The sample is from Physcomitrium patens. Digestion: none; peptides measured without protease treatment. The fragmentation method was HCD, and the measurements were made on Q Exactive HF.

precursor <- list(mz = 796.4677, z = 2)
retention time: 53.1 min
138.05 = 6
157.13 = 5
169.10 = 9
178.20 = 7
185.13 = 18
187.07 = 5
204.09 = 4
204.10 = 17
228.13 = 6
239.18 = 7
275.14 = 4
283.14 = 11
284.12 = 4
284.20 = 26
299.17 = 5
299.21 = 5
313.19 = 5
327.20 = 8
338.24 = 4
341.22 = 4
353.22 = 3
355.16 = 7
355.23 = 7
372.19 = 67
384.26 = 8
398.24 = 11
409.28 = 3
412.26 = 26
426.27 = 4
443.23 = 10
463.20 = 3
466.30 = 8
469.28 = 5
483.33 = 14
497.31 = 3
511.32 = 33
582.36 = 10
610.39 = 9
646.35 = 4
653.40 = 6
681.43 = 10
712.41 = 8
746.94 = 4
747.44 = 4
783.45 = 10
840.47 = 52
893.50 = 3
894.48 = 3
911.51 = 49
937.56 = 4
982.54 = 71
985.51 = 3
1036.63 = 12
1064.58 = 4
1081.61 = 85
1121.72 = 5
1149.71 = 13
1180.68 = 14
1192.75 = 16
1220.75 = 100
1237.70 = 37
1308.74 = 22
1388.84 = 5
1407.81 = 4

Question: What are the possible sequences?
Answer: ALVAGVVAAGARIAPANA
Match probability: 0.99

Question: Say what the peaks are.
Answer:
y(2)	204.10
y(3)	275.14
y(4)	372.19
y(5)	443.23
y(7)	712.41
y(8)	783.45
y(9)	840.47
y(10)	911.51
y(11)	982.54
y(12)	1081.61
y(13)	1180.68
y(14)	1237.70
y(15)	1308.74
y(16)	1407.81
b(2)	185.13
b(3)	284.20
b(4)	355.23
b(5)	412.26
b(6)	511.32
b(7)	610.39
b(8)	681.43
b(12)	1036.63
b(13)	1149.71
b(14)	1220.75
b(16)	1388.84
y(2)-NH3	187.07
y(4)-NH3	355.16
y(10)-NH3	894.48
y(12)-NH3	1064.58
y(15)-NH3(2+)	646.35
a(2)	157.13
a(5)	384.26
a(6)	483.33
a(13)	1121.72
a(14)	1192.75
internal AP	169.10
internal VAG	228.13
internal PAN	283.14
internal VAAG	299.17
internal VAGV	327.20
internal LVAG	341.22
internal IAPA	353.22

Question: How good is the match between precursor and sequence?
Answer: Expected m/z 796.4676; deviation +0.2 ppm.

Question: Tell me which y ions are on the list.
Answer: y2, y3, y4, y5, y7, y8, y9, y10, y11, y12, y13, y14, y15 and y16.

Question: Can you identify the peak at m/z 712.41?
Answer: m/z 712.41 is y(7): the last 7 residues (RIAPANA), charge 1+.

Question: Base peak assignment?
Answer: m/z 1220.75: b(14), the first 14 residues (ALVAGVVAAGARIA), charge 1+.